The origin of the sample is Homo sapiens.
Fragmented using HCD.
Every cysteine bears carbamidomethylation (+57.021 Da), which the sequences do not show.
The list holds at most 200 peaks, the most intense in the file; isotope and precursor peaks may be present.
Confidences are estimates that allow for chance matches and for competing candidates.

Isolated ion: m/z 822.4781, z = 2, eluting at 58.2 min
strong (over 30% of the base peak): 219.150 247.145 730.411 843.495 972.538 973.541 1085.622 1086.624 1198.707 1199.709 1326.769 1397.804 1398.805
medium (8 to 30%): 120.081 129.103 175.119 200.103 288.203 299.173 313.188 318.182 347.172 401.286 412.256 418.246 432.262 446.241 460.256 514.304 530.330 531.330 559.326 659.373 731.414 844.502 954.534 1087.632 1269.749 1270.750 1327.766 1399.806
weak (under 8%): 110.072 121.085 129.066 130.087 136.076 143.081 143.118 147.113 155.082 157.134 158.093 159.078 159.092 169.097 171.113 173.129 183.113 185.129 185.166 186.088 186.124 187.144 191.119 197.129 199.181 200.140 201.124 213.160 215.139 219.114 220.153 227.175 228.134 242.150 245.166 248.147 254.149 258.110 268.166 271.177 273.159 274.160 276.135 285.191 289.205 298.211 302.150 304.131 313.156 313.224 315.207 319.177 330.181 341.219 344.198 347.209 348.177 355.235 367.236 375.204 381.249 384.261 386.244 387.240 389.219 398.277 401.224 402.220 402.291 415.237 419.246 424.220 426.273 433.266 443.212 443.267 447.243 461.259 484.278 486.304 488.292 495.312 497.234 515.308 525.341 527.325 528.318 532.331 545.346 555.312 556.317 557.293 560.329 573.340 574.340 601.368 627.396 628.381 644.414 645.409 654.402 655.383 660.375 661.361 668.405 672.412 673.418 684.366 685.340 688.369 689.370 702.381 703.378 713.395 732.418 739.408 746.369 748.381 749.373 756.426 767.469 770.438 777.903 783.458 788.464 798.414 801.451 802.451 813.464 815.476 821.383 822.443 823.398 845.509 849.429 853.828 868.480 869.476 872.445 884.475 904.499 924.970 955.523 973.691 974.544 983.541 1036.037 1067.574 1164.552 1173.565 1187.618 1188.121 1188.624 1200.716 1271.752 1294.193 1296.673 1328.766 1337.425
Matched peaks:
  175.119 y1+
  288.203 y2+
  401.286 y3+
  530.330 y4+
  659.373 y5+
  730.411 y6+
  843.495 y7+
  972.538 y8+
  1085.622 y9+
  1198.707 y10+
  1269.749 y11+
  1326.769 y12+
  1397.804 y13+
  247.145 b2+
  318.182 b3+
  375.204 b4+
  446.241 b5+
  559.326 b6+
  672.412 b7+
  801.451 b8+
  158.093 y1-NH3+
  271.177 y2-NH3+
  384.261 y3-NH3+
  954.534 y8-H2O+
  654.402 b7-H2O+
  219.150 a2+
  347.209 a4+
  418.246 a5+
  531.330 a6+
  644.414 a7+
  813.464 p-H2O++
  129.066 internal AG
  157.134 internal AL-CO
  185.129 internal AL
  191.119 internal FA-CO
  199.181 internal LL-CO
  200.103 internal AGA
  219.114 internal FA
  227.175 internal LL
  242.150 internal GAL
  276.135 internal FAG
  298.211 internal ALL
  313.188 internal AGAL
  347.172 internal FAGA
  355.235 internal GALL
  443.212 internal ELAE
  120.081 imm. F
  121.085 imm. F M+1
  220.153 a2+ M+1
  248.147 b2+ M+1
  289.205 y2+ M+1
  348.177 internal FAGA M+1
  402.291 y3+ M+1
  419.246 a5+ M+1
  447.243 b5+ M+1
  532.331 a6+ M+1
  560.329 b6+ M+1
  660.375 y5+ M+1
  673.418 b7+ M+1
  731.414 y6+ M+1
  732.418 y6+ M+2
  802.451 b8+ M+1
  844.502 y7+ M+1
  845.509 y7+ M+2
  973.541 y8+ M+1
  974.544 y8+ M+2
  1086.624 y9+ M+1
  1087.632 y9+ M+2
  1199.709 y10+ M+1
  1200.716 y10+ M+2
  1270.750 y11+ M+1
  1271.752 y11+ M+2
  1327.766 y12+ M+1
  1328.766 y12+ M+2
  1398.805 y13+ M+1
  1399.806 y13+ M+2
Possible sequences: {"VFAGALLELAEELLR": "confident, 99%"}
Modifications: none; Elemental formula: C76H126N18O22; Intensity explained: 78%; Backbone bonds with an ion: 13 of 14; Protein: T-complex protein 1 subunit theta (CCT8, P50990); Protein positions: 106-120; Species: Homo sapiens